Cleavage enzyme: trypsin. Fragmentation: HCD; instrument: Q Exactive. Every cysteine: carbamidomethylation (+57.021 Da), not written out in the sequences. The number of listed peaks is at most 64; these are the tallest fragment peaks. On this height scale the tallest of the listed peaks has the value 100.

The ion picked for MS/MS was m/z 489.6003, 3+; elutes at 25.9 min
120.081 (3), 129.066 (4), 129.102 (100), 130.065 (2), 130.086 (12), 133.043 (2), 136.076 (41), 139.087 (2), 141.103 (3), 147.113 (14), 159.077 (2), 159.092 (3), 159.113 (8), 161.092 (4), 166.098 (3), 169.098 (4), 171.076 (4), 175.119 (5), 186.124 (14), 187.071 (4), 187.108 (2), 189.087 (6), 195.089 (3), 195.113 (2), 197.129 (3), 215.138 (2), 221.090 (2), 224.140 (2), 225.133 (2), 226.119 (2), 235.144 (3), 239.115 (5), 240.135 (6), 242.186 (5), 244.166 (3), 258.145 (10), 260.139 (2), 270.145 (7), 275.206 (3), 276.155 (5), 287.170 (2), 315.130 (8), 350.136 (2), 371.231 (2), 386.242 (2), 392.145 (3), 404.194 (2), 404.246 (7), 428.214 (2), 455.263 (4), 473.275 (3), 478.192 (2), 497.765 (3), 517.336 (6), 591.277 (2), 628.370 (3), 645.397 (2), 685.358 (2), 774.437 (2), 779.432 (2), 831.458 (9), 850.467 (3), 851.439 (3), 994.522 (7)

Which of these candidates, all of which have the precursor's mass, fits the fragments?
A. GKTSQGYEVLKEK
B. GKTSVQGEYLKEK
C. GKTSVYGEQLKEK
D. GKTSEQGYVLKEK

(C)

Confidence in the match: 99%
Marked peaks: 129.102 (y1-H2O) | 136.076 (immonium Y) | 147.113 (y1) | 186.124 (b2) | 130.086 (y1-NH3) | 258.145 (y2-H2O) | 831.458 (y7) | 159.113 (int. SV-CO) | 315.130 (int. GEQ) | 404.246 (y3) | 994.522 (y8) | 270.145 (b3-NH3) | 189.087 (int. TS) | 517.336 (y4) | 276.155 (y2) | 242.186 (int. LK) | 169.098 (b2-NH3) | 161.092 (int. TS-CO) | 187.071 (int. GE) | 455.263 (b5-H2O) | 171.076 (int. TS-H2O) | 628.370 (y5-NH3) | 473.275 (b5) | 497.765 (y8²⁺) | 350.136 (int. YGE) | 645.397 (y5) | 428.214 (int. GEQL) | 187.108 (int. SV) | 159.077 (int. GE-CO) | 386.242 (y3-H2O) | 287.170 (b3) | 478.192 (int. YGEQ) | 774.437 (y6) | 371.231 (int. LKE)